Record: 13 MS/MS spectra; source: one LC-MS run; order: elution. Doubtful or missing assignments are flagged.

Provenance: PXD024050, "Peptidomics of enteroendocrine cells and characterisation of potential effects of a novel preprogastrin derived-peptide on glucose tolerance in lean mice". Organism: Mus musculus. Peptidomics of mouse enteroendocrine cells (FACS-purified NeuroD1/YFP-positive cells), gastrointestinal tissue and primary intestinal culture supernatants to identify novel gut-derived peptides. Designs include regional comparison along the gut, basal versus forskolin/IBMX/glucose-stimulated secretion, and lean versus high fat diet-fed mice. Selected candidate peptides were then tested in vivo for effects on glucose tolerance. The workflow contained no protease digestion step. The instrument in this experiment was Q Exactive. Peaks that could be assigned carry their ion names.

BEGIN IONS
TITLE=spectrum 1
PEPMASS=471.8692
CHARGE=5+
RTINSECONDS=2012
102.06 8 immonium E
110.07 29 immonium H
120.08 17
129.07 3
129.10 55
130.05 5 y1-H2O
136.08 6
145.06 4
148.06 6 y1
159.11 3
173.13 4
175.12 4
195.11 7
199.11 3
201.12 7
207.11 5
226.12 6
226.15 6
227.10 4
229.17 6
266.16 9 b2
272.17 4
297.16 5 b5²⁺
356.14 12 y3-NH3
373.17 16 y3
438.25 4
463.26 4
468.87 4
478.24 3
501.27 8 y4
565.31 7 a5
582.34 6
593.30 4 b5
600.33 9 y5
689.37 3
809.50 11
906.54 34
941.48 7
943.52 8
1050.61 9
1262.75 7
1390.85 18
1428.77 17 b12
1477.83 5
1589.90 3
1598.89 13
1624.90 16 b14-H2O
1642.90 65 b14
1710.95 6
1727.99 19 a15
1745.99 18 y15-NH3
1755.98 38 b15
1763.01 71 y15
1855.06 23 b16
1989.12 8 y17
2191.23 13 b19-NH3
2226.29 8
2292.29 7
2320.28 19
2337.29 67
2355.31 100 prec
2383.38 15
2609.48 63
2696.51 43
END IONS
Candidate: HKTPEPVPRRTEITIVKPQE, 0.90

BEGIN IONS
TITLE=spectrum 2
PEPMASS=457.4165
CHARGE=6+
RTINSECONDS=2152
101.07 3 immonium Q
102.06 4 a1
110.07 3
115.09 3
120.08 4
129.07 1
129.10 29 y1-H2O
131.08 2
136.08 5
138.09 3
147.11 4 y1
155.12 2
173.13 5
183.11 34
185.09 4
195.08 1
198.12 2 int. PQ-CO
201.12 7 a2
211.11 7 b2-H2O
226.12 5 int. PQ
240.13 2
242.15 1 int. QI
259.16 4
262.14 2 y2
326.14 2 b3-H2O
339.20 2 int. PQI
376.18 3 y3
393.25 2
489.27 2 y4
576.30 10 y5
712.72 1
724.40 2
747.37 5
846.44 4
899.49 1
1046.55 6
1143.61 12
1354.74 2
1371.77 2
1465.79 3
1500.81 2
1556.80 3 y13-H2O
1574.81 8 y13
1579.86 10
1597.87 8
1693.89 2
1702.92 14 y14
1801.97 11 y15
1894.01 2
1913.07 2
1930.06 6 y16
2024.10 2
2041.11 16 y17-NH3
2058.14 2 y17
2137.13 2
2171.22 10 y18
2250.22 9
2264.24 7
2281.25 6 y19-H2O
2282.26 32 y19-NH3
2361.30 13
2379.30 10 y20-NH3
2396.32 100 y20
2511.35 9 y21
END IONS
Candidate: EVDPQIQKVKSQEREQIKSLNDK, 0.99

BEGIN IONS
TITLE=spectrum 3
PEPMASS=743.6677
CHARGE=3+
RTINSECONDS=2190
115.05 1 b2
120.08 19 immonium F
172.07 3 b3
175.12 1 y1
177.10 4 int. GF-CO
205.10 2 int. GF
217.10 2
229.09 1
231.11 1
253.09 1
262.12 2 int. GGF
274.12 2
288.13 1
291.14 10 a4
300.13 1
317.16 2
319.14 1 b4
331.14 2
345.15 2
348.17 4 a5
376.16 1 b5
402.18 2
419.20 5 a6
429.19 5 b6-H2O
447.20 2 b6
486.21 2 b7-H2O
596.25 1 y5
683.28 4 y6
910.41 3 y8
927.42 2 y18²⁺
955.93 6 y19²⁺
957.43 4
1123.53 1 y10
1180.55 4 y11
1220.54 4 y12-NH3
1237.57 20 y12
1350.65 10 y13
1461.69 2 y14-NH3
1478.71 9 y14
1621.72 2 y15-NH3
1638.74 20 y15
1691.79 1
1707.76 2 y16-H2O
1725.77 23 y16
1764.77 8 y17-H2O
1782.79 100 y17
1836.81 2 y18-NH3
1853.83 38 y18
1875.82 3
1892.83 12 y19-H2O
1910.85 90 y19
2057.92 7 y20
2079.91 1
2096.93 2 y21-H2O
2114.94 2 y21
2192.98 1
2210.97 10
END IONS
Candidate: GGGFGAGSC(+57.02)QLGGGRNISSC(+57.02)SSR, 0.99

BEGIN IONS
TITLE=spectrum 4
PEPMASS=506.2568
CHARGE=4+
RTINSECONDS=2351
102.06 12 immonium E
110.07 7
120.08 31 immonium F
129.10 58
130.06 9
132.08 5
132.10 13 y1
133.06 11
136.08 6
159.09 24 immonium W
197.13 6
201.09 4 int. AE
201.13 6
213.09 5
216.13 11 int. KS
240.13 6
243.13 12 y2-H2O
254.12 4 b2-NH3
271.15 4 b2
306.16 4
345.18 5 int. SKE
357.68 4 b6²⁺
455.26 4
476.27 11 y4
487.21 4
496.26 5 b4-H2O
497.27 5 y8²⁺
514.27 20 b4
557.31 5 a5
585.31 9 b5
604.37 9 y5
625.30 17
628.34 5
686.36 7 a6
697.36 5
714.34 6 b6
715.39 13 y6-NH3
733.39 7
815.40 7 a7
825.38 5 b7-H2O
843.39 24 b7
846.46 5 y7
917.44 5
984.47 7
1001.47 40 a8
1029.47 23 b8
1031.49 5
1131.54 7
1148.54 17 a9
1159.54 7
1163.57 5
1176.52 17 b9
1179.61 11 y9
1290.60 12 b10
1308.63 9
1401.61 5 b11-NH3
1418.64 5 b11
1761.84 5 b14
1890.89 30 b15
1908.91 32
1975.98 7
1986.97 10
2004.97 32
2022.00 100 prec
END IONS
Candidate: NRKDAEEWFNQKSKEL, 0.99

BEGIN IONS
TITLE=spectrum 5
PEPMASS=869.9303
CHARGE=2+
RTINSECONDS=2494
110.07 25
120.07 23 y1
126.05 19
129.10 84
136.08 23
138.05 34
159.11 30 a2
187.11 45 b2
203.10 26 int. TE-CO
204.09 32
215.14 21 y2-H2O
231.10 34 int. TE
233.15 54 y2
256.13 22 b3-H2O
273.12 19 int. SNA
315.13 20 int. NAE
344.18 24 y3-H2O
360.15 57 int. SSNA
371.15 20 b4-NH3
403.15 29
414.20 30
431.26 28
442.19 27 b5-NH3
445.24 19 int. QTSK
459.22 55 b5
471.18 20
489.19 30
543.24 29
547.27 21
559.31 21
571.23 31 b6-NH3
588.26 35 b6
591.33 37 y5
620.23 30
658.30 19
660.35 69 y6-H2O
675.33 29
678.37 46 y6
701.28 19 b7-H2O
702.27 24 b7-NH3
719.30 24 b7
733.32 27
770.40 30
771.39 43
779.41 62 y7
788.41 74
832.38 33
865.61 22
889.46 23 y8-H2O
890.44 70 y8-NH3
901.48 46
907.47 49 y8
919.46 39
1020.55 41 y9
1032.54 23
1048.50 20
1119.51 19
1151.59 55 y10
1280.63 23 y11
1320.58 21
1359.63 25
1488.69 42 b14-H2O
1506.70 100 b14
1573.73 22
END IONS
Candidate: VSSNAEMIQTSKTEIT, 0.99

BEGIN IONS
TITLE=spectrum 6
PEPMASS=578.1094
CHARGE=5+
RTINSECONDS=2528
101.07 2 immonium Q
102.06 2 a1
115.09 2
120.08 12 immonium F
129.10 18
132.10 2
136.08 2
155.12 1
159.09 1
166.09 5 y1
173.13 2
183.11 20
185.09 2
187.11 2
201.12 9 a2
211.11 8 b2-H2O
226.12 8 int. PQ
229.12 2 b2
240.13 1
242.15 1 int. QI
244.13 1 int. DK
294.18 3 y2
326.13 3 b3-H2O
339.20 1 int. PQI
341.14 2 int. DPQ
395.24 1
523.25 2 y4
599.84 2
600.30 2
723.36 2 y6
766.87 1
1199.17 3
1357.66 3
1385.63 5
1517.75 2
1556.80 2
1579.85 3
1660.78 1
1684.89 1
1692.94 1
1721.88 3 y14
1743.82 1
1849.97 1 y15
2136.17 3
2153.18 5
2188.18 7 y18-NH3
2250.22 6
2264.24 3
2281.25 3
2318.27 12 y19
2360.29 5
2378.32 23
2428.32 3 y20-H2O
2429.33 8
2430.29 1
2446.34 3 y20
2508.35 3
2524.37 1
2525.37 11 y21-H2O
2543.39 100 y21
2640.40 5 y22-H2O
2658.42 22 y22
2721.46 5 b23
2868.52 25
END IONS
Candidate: EVDPQIQKVKSQEREQIKSLNDKF, 0.90

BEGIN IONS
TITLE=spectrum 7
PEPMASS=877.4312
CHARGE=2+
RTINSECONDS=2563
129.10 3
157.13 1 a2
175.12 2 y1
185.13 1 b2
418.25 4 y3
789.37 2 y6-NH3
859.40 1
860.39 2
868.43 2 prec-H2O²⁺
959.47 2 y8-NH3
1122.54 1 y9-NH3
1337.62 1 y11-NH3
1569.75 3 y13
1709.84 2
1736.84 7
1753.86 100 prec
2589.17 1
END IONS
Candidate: AITNTNYGIC(+57.02)LDSRR, 0.60

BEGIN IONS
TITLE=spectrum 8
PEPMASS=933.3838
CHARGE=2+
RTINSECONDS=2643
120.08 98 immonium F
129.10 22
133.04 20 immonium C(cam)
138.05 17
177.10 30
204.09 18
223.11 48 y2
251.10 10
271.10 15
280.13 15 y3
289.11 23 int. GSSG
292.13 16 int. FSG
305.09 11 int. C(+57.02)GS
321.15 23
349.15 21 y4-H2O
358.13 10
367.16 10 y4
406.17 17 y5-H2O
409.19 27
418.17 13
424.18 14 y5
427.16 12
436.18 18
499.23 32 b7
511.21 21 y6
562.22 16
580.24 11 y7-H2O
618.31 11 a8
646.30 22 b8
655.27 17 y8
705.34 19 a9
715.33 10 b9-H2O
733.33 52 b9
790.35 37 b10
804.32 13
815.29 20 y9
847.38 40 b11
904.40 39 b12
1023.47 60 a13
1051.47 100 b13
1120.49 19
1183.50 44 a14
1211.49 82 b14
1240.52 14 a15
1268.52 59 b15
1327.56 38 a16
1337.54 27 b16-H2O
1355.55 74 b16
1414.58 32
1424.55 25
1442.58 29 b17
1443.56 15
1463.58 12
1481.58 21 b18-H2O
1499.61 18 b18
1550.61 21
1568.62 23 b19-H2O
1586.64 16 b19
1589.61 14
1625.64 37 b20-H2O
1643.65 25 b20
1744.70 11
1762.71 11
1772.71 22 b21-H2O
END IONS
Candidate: GGGGGGRFSGGGFC(+57.02)GSSGSGFG, 0.99

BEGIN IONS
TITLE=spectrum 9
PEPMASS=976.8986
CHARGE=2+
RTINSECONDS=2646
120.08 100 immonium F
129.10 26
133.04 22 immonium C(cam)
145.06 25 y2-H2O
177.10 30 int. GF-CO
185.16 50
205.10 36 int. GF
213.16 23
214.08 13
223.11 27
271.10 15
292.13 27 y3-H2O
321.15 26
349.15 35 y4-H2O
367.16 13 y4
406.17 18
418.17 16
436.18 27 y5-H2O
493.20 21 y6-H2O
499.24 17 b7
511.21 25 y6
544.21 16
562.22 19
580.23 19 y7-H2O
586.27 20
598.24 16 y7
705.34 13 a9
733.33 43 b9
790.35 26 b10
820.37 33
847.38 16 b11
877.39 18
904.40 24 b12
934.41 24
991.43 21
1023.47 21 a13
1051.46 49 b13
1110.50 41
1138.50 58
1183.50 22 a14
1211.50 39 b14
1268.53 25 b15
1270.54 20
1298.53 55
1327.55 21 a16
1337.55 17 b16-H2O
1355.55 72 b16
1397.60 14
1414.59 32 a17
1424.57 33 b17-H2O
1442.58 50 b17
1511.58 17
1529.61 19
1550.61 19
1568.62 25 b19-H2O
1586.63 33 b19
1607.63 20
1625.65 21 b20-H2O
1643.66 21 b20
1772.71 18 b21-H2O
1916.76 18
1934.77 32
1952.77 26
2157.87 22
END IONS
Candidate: GGGGGGRFSGGGFC(+57.02)GSSGSGFGS, 0.85; SGGGGGGRFSGGGFC(+57.02)GSSGSGFG, 0.10
More than one peptide fits the precursor and some of the fragments.

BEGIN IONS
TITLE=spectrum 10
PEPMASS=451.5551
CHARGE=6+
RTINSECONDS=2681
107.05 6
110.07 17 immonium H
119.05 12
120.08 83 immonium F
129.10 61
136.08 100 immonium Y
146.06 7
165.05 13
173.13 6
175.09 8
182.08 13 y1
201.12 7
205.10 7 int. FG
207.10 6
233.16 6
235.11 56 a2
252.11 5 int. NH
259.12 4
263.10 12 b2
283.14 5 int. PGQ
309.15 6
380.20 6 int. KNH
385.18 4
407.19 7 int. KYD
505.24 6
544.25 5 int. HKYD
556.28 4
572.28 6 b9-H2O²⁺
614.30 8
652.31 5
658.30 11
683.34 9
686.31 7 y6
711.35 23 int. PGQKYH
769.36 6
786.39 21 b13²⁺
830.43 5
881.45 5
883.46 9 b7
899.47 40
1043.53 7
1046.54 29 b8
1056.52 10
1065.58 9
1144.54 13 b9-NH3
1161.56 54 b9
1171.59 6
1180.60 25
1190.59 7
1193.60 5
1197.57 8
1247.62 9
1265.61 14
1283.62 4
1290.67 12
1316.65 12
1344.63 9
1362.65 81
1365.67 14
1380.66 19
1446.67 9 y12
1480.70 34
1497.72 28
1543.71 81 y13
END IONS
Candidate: DFLKNHKYDPGQKYHFGKFGDY, 0.90

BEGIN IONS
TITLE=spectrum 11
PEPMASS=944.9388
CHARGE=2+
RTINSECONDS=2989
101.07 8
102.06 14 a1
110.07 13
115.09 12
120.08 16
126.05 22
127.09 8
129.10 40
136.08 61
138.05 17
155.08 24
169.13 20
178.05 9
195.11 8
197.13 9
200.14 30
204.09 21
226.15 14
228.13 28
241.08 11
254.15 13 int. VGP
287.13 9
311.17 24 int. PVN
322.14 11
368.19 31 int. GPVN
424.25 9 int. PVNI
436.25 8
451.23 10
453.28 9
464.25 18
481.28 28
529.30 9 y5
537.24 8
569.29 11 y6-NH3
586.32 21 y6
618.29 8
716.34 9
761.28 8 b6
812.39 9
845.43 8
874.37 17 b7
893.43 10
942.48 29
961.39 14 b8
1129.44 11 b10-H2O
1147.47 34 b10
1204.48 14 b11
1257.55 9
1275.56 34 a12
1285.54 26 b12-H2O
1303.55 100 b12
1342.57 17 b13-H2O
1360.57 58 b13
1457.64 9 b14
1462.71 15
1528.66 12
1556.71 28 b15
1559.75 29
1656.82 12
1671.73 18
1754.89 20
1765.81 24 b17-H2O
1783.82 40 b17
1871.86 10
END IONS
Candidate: EGEEC(+57.02)RLSGEGVGPVNIS, 0.99

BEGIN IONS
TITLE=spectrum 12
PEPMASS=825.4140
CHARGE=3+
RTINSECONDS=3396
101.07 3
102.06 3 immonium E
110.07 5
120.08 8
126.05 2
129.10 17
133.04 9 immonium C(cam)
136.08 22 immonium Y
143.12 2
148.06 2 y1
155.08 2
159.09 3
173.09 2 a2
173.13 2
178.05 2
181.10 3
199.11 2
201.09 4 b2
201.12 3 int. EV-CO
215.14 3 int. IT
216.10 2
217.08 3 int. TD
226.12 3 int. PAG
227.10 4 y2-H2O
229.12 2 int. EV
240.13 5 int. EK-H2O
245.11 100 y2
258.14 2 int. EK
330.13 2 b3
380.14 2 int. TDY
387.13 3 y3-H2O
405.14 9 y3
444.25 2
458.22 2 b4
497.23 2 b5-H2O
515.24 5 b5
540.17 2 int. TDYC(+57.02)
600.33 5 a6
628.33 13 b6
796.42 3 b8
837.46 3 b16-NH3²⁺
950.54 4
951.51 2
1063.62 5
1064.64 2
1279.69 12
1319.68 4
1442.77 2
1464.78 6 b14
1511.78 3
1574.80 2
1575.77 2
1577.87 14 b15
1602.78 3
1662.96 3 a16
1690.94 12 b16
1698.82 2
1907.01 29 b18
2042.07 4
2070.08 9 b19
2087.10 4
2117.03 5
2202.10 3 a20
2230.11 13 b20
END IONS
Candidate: AEEKGIPAGNIREVLITDYC(+57.02)PE, 0.99

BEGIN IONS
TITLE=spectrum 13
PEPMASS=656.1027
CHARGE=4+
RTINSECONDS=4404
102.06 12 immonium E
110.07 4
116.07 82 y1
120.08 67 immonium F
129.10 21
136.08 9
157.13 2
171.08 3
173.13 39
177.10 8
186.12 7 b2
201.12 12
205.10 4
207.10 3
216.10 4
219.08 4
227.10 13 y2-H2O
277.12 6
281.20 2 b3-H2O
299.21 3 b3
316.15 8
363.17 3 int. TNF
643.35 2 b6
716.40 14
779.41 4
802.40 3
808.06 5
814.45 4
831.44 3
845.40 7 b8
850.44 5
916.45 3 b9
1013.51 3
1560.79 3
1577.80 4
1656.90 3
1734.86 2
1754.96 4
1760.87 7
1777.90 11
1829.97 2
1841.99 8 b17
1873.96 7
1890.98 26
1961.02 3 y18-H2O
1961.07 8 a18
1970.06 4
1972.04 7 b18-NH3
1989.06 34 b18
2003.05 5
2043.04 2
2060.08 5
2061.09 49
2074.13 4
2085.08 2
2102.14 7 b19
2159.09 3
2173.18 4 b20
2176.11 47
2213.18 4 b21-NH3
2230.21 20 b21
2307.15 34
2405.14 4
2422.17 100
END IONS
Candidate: GKISEQSDAKLKEIVTNFLAGFEP, 0.90